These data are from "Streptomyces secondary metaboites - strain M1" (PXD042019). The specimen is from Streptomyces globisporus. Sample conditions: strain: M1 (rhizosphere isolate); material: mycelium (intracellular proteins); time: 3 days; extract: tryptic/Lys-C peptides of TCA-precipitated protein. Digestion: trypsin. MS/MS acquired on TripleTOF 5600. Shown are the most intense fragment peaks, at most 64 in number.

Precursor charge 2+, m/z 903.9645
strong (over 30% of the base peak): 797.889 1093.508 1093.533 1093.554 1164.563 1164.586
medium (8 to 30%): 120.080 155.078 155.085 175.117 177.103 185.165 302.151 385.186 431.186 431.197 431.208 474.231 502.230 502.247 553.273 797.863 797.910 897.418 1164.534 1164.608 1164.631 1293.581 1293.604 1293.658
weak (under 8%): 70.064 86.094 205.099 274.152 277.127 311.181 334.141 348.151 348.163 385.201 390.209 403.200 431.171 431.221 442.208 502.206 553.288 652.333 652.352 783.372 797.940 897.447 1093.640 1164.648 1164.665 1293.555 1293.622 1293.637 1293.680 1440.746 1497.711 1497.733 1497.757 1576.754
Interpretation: LVPGFEAPVNMVYSQR
Match probability: 99%
Calculated mass: 1805.9134 Da | Error: +0.6 ppm | Matched intensity: 40% | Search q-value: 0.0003
Assignments:
70.064	Imm-P
86.094	Imm-L/I
120.080	Imm-F
175.117	y_1
185.165	a_2
302.151	internal-PGF
334.141	internal-GFE
390.209	y_3
442.208	internal-PVNM
502.230	internal-PGFEA
553.273	y_4
652.333	y_5
783.372	y_6
797.889	y_14++
897.418	y_7
1093.554	y_9
1164.586	y_10
1293.622	y_11
1497.711	y_13
1576.754	y_14-H2O